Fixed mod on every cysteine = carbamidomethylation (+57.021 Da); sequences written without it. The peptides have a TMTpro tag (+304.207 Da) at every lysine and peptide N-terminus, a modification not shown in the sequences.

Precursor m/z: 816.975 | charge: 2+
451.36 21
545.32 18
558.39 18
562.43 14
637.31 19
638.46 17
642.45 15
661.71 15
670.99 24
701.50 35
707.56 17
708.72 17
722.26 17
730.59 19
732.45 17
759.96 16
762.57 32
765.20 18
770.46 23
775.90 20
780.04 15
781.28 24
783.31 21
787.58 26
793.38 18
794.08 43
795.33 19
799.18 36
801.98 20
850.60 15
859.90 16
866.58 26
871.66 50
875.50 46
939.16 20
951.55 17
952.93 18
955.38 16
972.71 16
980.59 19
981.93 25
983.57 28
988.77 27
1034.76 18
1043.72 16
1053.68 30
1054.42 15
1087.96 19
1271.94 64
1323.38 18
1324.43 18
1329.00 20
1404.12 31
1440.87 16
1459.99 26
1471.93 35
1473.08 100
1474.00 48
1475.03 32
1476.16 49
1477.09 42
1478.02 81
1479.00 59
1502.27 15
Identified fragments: 562.43 (y4+), 762.57 (y6+), 875.50 (y7+), 988.77 (y8+), 1271.94 (y11+), 558.39 (b3+), 871.66 (b6+), 545.32 (y4-NH3+), 1053.68 (b8-H2O+), 1440.87 (b11-H2O+), 730.59 (a5+)
Leading candidate: GPVSLLSLWSNR
Probability correct: 0.90
Elemental formula: C68[13C]7H122N18[15N]2O20
Matched intensity: 20%
Bond coverage: 6 of 11
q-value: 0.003
Observed mass: 1631.935 Da

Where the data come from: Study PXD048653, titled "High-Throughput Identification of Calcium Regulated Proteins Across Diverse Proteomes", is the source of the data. Sample origin: Homo sapiens. HEK293T lysate mixed with EGTA, CaCl2, MgCl2 or both, heated 42-62 °C, soluble fraction collected; reduced, alkylated, SP3 cleanup, LysC/trypsin digestion, TMTpro labelling, fractionation; Orbitrap Eclipse LC-MS/MS. Sample conditions: strain: HEK293T; material: cell lysate, soluble fraction after heating; treatment: thermal gradient 42-62 °C (PISA). Enzyme used for proteolysis: trypsin. Instrument: Orbitrap Eclipse; fragmentation: CID. Fragment m/z values are accurate only to about 0.5.